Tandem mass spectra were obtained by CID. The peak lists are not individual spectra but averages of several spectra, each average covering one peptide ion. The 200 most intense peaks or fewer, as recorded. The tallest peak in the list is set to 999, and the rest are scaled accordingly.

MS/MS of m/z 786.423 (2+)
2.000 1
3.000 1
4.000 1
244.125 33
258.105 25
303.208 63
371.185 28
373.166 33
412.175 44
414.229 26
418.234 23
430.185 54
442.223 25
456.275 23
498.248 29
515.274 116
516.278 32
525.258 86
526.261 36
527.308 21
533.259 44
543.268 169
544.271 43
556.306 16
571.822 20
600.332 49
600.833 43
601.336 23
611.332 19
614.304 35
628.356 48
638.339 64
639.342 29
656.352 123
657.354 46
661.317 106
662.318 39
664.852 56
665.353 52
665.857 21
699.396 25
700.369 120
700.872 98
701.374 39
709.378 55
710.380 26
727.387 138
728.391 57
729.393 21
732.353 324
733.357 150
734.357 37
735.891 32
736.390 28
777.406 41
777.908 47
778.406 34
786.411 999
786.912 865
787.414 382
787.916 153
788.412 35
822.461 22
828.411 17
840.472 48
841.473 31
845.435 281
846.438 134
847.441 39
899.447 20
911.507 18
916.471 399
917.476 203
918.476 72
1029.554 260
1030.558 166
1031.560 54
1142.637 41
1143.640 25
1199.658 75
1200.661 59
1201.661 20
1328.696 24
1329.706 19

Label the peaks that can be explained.
- y2 +KR, 303.208
- y3 +D, 418.234
- y4 +D, 533.259
- y5 +Q, 661.317
- y6 +A, 732.353
- y7 +I, 845.435
- y8 +A, 916.471
- y9 +L, 1029.554
- y10 +L, 1142.637
- y10^2+, 571.822
- y11 +G, 1199.658
- y11^2+, 600.332
- y12 +E, 1328.696
- y12^2+, 664.852
- y13^2+ +A, 700.369
- y14^2+ +A, 735.891
- b3 +TAA, 244.125
- b4 +E, 373.166
- b5 +G, 430.185
- b6 +L, 543.268
- b7 +L, 656.352
- b8 +A, 727.387
- b9 +I, 840.472
- b10 +A, 911.507
- y7-17, 828.411
- y8-17, 899.447
- b5-18, 412.175
- b6-18, 525.258
- b7-18, 638.339
- b8-18, 709.378
- b9-18, 822.461
- a6, 515.274
- a7, 628.356
- a8, 699.396
- parent-18^2+, 777.406
- parent^2+, 786.411
- AEG internal, 258.105
- AEGL internal, 371.185
- a6 isotope, 516.278
- b6-18 isotope, 526.261
- b6 isotope, 544.271
- y11^2+ isotope, 600.833
- y11^2+ 2nd isotope, 601.336
- b7-18 isotope, 639.342
- b7 isotope, 657.354
- y5 isotope, 662.318
- y12^2+ isotope, 665.353
- y12^2+ 2nd isotope, 665.857
- y13^2+ isotope, 700.872
- y13^2+ 2nd isotope, 701.374
- b8-18 isotope, 710.380
- b8 isotope, 728.391
- b8 2nd isotope, 729.393
- y6 isotope, 733.357
- y6 2nd isotope, 734.357
- y14^2+ isotope, 736.390
- parent-18^2+ isotope, 777.908
- parent-18^2+ 2nd isotope, 778.406
- parent^2+ isotope, 786.912
- parent^2+ 2nd isotope, 787.414
- parent^2+ 3rd isotope, 787.916
- b9 isotope, 841.473
- y7 isotope, 846.438
- y7 2nd isotope, 847.441
- y8 isotope, 917.476
- y8 2nd isotope, 918.476
- y9 isotope, 1030.558
- y9 2nd isotope, 1031.560
- y10 isotope, 1143.640
- y11 isotope, 1200.661
- y11 2nd isotope, 1201.661
- y12 isotope, 1329.706

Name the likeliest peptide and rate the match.
- TAAEGLLAIAQDDKR	0.99

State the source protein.
Elongation factor Ts, mitochondrial (EFTS, B4FHF0), residues 110 to 124.

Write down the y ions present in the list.
y2, y3, y4, y5, y6, y7, y8, y9, y10, y11, y12, y13 and y14.